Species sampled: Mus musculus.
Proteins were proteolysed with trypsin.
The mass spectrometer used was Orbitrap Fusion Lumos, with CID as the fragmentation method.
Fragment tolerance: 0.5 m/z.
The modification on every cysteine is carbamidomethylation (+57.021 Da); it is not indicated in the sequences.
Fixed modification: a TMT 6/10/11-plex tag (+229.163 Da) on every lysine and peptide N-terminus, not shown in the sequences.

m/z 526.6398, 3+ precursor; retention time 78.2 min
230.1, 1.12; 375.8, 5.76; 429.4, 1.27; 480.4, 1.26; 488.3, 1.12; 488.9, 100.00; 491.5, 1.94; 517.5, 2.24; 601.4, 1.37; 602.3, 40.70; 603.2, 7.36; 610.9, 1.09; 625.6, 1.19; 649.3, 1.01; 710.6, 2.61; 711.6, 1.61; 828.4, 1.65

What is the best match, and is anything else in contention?
VSADPEFARK [98%]

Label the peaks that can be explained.
y4++ at 375.8, y6++ at 488.9, b4 at 602.3, b6 at 828.4

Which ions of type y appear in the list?
y4 and y6.

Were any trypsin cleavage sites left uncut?
It contains 1, located after R9.